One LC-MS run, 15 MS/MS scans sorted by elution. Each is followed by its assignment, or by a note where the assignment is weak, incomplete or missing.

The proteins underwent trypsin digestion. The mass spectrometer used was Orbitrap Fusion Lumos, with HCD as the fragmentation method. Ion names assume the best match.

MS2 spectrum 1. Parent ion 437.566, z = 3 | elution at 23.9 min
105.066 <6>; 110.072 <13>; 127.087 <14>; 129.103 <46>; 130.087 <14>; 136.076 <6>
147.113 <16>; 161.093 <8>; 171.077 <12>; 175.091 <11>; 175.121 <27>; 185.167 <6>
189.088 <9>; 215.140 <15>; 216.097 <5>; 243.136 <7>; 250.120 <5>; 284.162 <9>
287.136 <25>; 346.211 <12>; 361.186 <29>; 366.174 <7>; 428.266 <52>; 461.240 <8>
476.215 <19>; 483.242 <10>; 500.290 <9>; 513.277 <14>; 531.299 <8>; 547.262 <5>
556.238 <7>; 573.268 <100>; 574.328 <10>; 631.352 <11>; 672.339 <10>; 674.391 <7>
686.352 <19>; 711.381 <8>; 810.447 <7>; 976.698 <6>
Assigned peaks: 147.113 y1; 346.211 y4; 461.240 y5; 574.328 y6; 711.381 y7; 810.447 y8; 513.277 y10++; 483.242 b8++; 547.262 b10++; 129.103 y1-H2O; 130.087 y1-NH3; 110.072 imm(H)
Likeliest peptide: (+27.99)-EKSQVHLDAGAK, likely; else EK(+27.99)SQVHLDAGAK, long shot

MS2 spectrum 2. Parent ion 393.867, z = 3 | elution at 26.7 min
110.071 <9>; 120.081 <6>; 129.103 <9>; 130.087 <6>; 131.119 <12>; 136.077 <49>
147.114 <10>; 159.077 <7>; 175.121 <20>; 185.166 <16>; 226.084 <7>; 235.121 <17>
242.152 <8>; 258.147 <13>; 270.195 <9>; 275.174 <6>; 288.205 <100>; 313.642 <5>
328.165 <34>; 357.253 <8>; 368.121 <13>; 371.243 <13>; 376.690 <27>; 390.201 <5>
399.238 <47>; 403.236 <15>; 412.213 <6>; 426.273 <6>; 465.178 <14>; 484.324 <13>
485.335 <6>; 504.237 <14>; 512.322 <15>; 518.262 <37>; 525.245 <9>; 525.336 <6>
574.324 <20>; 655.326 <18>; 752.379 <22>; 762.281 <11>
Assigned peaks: 175.121 y1; 288.205 y2; 403.236 y3; 518.262 y4; 655.326 y5; 328.165 y5++; 752.379 y6; 376.690 y6++; 412.213 y7++; 242.152 b2; 270.195 y2-H2O; 525.245 y9-NH3++; 235.121 int(PH); 368.121 int(HN(+0.98)D); 465.178 int(PHN(+0.98)D); 110.071 imm(H)
Likeliest peptide: LQDAPHN(+0.98)DLR, near certain
Chemical formula: C49H78N16O18
Theoretical neutral mass: 1178.5680 Da
Order not fixed by the main ion series: L1-Q2

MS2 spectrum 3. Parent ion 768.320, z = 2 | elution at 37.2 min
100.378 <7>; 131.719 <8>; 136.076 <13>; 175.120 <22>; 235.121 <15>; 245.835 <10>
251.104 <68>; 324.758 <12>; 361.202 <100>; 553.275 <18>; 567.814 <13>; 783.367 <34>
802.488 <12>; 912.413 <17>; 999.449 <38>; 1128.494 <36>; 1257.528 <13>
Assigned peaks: 175.120 y1; 553.275 y4; 783.367 y6; 912.413 y7; 999.449 y8; 1128.494 y9; 1257.528 y10; 251.104 a2; 136.076 imm(Y)
Likeliest peptide: DYEESETEYSQR, near certain
Chemical formula: C63H90N16O29
Theoretical neutral mass: 1534.6060 Da
Order not fixed by the main ion series: D1-Y2, T7-E8, Y9-Q11

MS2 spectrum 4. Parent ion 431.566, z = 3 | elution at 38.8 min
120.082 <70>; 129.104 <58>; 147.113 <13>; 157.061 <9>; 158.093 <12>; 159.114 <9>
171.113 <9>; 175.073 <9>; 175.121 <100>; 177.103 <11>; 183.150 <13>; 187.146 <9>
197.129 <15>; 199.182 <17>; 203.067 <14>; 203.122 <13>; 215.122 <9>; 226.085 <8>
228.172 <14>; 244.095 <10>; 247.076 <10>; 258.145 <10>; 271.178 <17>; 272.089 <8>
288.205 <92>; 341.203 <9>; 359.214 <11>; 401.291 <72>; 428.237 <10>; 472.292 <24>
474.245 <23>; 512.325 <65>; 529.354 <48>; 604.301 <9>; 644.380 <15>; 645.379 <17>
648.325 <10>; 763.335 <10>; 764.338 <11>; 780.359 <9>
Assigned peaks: 175.121 y1; 288.205 y2; 401.291 y3; 529.354 y4; 644.380 y5; 228.172 b2; 359.214 b3; 474.245 b4; 763.335 b7; 158.093 y1-NH3; 271.178 y2-NH3; 512.325 y4-NH3; 341.203 b3-H2O; 157.061 int(SS-H2O); 175.073 int(SS); 203.067 int(DS); 244.095 int(DQ); 247.076 int(MD); 645.379 y5 isotope; 764.338 b7 isotope
Likeliest peptide: KVMDSSDQLIR isolated at M+1, near certain
Chemical formula: C53H94N16O19S
Theoretical neutral mass: 1290.6602 Da
Order not fixed by the main ion series: K1-V2

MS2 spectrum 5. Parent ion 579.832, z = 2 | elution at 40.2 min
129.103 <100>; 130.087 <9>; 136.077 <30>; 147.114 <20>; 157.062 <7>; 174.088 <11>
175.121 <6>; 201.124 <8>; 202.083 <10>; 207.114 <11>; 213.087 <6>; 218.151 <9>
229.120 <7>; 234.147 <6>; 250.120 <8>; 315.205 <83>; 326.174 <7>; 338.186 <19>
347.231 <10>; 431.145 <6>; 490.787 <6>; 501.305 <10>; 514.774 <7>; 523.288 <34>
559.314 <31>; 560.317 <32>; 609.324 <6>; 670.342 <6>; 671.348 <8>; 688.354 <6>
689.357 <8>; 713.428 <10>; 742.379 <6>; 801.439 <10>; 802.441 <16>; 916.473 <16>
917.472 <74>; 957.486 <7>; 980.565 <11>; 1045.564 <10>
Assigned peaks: 147.114 y1; 234.147 y2; 347.231 y3; 559.314 y5; 688.354 y6; 801.439 y7; 916.473 y8; 129.103 y1-H2O; 130.087 y1-NH3; 670.342 y6-H2O; 560.317 y5 isotope; 671.348 y6-H2O isotope; 689.357 y6 isotope; 802.441 y7 isotope; 917.472 y8 isotope
Likeliest peptide: IKDIEPDLSK isolated at M+1, near certain
Chemical formula: C51H88N12O18
Theoretical neutral mass: 1156.6340 Da
Order not fixed by the main ion series: I1-K2, P6-D7

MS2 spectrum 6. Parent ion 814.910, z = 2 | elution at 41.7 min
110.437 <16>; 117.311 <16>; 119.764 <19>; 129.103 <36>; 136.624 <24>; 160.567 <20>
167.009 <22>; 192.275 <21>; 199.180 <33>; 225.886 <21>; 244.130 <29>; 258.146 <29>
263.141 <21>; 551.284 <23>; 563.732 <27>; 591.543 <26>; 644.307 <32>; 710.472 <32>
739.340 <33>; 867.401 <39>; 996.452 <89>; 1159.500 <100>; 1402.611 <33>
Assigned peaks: 739.340 y7; 867.401 y8; 996.452 y9; 1159.500 y10; 644.307 y11++; 1402.611 y12; 199.180 a2; 244.130 int(DK)
Likeliest peptide: IIDKYQ(+0.98)QSSFEGGR, very likely
Chemical formula: C71H109N19O25
Theoretical neutral mass: 1627.7842 Da
Order not fixed by the main ion series: S8-R14

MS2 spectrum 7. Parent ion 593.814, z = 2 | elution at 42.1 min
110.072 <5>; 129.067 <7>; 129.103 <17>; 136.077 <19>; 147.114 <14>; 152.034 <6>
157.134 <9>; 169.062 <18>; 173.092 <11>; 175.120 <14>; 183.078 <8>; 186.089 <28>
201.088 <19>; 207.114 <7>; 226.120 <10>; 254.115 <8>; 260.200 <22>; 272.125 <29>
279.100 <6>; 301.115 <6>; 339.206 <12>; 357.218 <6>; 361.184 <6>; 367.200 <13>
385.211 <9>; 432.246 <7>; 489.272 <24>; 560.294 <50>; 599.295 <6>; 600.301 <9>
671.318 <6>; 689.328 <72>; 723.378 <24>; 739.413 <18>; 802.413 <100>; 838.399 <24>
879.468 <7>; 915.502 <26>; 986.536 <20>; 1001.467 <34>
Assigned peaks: 175.120 y1; 361.184 y3; 689.328 y6; 802.413 y7; 915.502 y8; 986.536 y9; 201.088 b2; 272.125 b3; 385.211 b4; 671.318 y6-H2O; 183.078 b2-H2O; 254.115 b3-H2O; 367.200 b4-H2O; 173.092 a2; 357.218 a4; 186.089 int(QG)
Likeliest peptide: EAAILEAQGQ(+0.98)R, very likely
Chemical formula: C49H83N15O19
Theoretical neutral mass: 1185.5990 Da
Order not fixed by the main ion series: E1-A2, E6-Q8, G9-Q10

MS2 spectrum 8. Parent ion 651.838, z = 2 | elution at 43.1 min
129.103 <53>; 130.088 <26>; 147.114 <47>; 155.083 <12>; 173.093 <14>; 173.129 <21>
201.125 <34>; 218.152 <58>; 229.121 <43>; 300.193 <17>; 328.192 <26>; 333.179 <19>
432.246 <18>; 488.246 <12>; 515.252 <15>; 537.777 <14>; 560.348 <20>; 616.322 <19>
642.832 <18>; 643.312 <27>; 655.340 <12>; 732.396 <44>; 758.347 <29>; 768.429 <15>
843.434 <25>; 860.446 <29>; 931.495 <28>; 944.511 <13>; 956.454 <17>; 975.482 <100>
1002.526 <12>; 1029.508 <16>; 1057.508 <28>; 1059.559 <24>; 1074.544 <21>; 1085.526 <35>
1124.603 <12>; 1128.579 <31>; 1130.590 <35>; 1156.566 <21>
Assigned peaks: 147.114 y1; 218.152 y2; 333.179 y3; 432.246 y4; 560.348 y5; 732.396 y7; 860.446 y8; 975.482 y9; 488.246 y9++; 1074.544 y10; 537.777 y10++; 229.121 b2; 328.192 b3; 1085.526 b10; 1156.566 b11; 129.103 y1-H2O; 130.088 y1-NH3; 843.434 y8-NH3; 1057.508 y10-NH3; 201.125 a2; 300.193 a3; 642.832 parent-H2O++; 643.312 parent-NH3++
Likeliest peptide: (+27.99)-SLVDQGDKVDAK, very likely
Chemical formula: C54H91N15O22
Theoretical neutral mass: 1301.6463 Da
Order not fixed by the main ion series: S1-L2, G6-D7

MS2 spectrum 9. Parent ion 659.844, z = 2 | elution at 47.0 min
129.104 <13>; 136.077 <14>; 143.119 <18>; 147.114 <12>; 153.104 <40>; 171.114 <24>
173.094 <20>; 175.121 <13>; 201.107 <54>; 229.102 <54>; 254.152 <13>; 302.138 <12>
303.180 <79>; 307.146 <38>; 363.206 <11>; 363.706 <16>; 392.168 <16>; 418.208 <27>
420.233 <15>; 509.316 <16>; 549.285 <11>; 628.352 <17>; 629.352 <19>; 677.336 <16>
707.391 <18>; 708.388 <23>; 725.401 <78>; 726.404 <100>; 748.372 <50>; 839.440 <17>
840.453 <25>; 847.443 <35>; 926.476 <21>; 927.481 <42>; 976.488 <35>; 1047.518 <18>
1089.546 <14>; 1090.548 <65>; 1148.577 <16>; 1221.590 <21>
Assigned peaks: 147.114 y1; 307.146 y2; 420.233 y3; 677.336 y5; 748.372 y6; 847.443 y7; 976.488 y8; 1047.518 y9; 1148.577 y10; 171.114 b2; 129.104 y1-H2O; 153.104 b2-H2O; 254.152 b3-H2O; 143.119 a2; 302.138 int(TAE)
Likeliest peptide: VATAEVAQQ(+0.98)IC(+57.02)K, very likely; else VATAEVAQ(+0.98)QIC(+57.02)K, long shot
Chemical formula: C55H95N15O20S
Theoretical neutral mass: 1317.6599 Da
Order not fixed by the main ion series: V1-A2, Q8-Q9

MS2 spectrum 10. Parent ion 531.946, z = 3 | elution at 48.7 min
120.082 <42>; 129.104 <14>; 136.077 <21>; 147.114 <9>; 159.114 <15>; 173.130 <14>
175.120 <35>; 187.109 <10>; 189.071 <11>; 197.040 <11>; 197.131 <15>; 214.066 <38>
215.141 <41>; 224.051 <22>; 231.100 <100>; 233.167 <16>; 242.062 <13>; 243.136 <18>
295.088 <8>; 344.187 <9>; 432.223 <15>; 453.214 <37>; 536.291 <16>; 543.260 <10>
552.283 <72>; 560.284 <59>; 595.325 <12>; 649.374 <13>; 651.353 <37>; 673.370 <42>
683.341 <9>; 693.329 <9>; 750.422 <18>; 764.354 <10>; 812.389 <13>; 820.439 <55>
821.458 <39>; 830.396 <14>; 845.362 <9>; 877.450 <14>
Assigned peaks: 175.120 y1; 453.214 y3; 552.283 y4; 651.353 y5; 243.136 b2; 830.396 b7; 683.341 b6-H2O; 812.389 b7-H2O; 215.141 a2; 136.077 imm(Y)
Likeliest peptide: Q(+0.98)LNKTDELVVYDR, very likely
Chemical formula: C69H112N18O25
Theoretical neutral mass: 1592.8046 Da
Order not fixed by the main ion series: Q1-L2, N3-E7, Y11-D12

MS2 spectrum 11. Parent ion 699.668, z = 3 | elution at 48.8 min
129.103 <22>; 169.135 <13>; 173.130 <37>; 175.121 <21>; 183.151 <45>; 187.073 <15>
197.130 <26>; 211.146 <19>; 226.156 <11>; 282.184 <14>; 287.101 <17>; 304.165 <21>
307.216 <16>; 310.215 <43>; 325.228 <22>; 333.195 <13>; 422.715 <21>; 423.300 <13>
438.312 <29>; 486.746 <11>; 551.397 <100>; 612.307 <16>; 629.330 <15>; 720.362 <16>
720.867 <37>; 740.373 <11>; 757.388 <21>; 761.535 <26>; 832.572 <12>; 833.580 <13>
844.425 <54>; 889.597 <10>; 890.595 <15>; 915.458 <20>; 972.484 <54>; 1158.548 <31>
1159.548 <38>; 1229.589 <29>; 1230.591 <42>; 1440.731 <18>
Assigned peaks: 333.195 y2; 129.103 y1-H2O; 173.130 a2
Likeliest peptide: SIDNETGQNMTISKEDWK isolated at M+1, toss-up

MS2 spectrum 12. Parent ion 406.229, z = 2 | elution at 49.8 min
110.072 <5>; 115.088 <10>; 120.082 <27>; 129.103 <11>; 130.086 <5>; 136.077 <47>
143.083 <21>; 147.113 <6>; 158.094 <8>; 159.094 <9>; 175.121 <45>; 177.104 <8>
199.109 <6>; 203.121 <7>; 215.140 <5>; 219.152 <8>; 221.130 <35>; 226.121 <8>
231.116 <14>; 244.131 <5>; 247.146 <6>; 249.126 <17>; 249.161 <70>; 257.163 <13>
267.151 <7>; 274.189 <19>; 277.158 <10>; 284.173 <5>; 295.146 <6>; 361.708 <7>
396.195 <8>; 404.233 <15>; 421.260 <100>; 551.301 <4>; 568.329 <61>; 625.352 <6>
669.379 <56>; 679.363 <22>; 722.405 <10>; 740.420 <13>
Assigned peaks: 175.121 y1; 274.189 y2; 421.260 y3; 568.329 y4; 669.379 y5; 740.420 y6; 143.083 b2; 244.131 b3; 158.094 y1-NH3; 257.163 y2-NH3; 404.233 y3-NH3; 551.301 y4-NH3; 722.405 y6-H2O; 361.708 y6-H2O++; 226.121 b3-H2O; 115.088 a2; 219.152 int(FV-CO); 221.130 int(TF-CO); 231.116 int(TF-H2O); 247.146 int(FV); 249.126 int(TF); 267.151 int(FF-CO); 295.146 int(FF); 396.195 int(TFF); 120.082 imm(F)
Likeliest peptide: AATFFVR, near certain
Chemical formula: C39H58N10O9
Theoretical neutral mass: 810.4388 Da
Order not fixed by the main ion series: none

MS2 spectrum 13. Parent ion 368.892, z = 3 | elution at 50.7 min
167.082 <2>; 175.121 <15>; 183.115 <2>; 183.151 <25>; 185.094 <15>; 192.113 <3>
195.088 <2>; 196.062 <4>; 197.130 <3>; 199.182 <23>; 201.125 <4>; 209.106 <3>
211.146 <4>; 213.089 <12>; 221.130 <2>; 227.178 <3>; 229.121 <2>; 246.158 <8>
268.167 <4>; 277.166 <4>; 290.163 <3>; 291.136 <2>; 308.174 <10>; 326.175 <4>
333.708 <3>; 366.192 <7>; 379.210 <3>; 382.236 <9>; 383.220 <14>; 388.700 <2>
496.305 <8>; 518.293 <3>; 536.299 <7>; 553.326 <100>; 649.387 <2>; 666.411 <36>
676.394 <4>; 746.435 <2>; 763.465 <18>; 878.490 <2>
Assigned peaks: 175.121 y1; 246.158 y2; 383.220 y3; 192.113 y3++; 496.305 y4; 553.326 y5; 277.166 y5++; 666.411 y6; 333.708 y6++; 763.465 y7; 382.236 y7++; 878.490 y8; 227.178 b2; 366.192 y3-NH3; 536.299 y5-NH3; 649.387 y6-NH3; 746.435 y7-NH3; 199.182 a2; 183.151 int(PI-CO); 185.094 int(DP-CO); 201.125 int(ID-CO); 209.106 int(HA); 211.146 int(PI); 213.089 int(DP); 229.121 int(ID); 268.167 int(PIG); 308.174 int(GLH); 326.175 int(IDP); 379.210 int(GLHA)
Likeliest peptide: IIDPIGLHAR, near certain
Chemical formula: C50H85N15O13
Theoretical neutral mass: 1103.6451 Da
Order not fixed by the main ion series: none

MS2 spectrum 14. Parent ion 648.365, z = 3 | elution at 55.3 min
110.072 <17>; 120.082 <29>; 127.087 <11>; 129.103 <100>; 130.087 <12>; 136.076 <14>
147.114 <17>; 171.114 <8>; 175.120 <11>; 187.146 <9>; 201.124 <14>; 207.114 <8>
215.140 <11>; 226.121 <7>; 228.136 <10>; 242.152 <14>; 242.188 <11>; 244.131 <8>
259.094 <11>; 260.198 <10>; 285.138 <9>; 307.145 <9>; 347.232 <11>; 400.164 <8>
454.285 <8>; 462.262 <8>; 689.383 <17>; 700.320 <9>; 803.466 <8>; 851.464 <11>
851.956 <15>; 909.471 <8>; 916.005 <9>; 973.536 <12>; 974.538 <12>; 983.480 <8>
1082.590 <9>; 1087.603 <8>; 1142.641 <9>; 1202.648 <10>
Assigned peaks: 147.114 y1; 260.198 y2; 347.232 y3; 462.262 y4; 689.383 y6; 974.538 y9; 1087.603 y10; 1202.648 y11; 851.464 y15++; 242.188 b2; 129.103 y1-H2O; 130.087 y1-NH3
Likeliest peptide: IKEEIKDLGN(+0.98)INIDSIK, likely; else IKEEIKDLGNIN(+0.98)IDSIK, long shot

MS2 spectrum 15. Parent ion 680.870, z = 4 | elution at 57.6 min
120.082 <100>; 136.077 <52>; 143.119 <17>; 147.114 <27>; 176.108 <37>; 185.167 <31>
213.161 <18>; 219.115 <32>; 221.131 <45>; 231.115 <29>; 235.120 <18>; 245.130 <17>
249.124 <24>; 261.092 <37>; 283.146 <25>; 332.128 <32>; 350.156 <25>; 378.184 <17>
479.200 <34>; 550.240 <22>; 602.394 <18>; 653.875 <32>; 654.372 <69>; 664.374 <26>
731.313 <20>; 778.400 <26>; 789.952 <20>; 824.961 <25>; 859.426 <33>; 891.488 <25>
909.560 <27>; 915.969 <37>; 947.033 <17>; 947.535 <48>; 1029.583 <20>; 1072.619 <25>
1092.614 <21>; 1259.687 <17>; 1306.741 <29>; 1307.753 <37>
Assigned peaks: none made
Likeliest peptide: no confident match